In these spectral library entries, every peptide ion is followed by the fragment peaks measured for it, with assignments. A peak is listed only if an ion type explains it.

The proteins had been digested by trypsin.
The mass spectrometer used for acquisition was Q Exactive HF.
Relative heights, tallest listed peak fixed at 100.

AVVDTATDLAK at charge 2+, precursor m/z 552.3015
129.102 (100) (y(1)-H2O+); 130.086 (8) (y(1)-NH3+); 143.118 (68) (a(2)+); 147.113 (12) (y(1)+); 171.113 (25) (b(2)+);
200.140 (7) (y(2)-H2O+); 201.123 (26) (y(2)-NH3+); 218.150 (7) (y(2)+); 330.165 (5) (TDL internal); 331.233 (6) (y(3)+);
446.259 (5) (y(4)+); 719.391 (12) (y(7)+); 834.419 (13) (y(8)+); 933.490 (7) (y(9)+)
Match probability: 99%

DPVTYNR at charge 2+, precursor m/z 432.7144
136.075 (13) (immonium Y); 158.093 (12) (y(1)-NH3+); 175.118 (32) (y(1)+); 185.092 (51) (a(2)+); 195.077 (6) (b(2)-H2O+);
213.087 (30) (b(2)+); 272.135 (23) (y(2)-NH3+); 289.163 (13) (y(2)+); 435.195 (7) (y(3)-NH3+); 452.227 (29) (y(3)+);
535.256 (6) (y(4)-H2O+); 536.251 (7) (y(4)-NH3+); 553.273 (100) (y(4)+); 652.340 (50) (y(5)+)
Match probability: 99%

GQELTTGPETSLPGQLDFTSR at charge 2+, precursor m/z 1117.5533
120.081 (13) (immonium F); 169.061 (15) (b(2)-NH3+); 186.089 (33) (b(2)+); 197.128 (10) (LT-H2O internal); 201.124 (9) (SL internal);
215.138 (8) (LT internal); 227.103 (12) (PE internal); 258.109 (7) (QE internal); 287.136 (8) (a(3)+); 298.103 (12) (b(3)-NH3+);
315.130 (41) (b(3)+); 316.188 (6) (LTT internal); 411.191 (11) (b(4)-NH3+); 510.266 (51) (y(4)+); 625.296 (14) (y(5)+);
738.375 (8) (y(6)+); 923.443 (7) (y(8)+); 1003.466 (8) (y(9)-NH3+); 1020.509 (100) (y(9)+); 1133.590 (11) (y(10)+);
1220.623 (17) (y(11)+); 1321.668 (10) (y(12)+); 1547.750 (26) (y(14)+); 1604.795 (32) (y(15)+); 1705.852 (14) (y(16)+);
1806.875 (15) (y(17)+)
Match probability: 99%

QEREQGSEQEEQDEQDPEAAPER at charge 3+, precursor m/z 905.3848
175.119 (22) (y(1)+); 240.098 (10) (b(2)-H2O+); 241.082 (9) (b(2)-NH3+); 244.093 (6) (QD internal); 245.077 (8) (DE internal);
258.109 (11) (b(2)+); 355.123 (9) (EQD-H2O internal); 373.136 (7) (EQD internal); 384.189 (10) (y(3)-NH3+); 401.213 (50) (y(3)+);
472.251 (22) (y(4)+); 543.287 (22) (y(5)+); 671.310 (7) (b(5)+); 672.330 (9) (y(6)+); 769.382 (100) (y(7)+);
884.405 (12) (y(8)+); 927.377 (7) (b(8)-NH3+); 944.409 (16) (b(8)+); 1012.462 (10) (y(9)+); 1072.468 (9) (b(9)+)
Match probability: 99%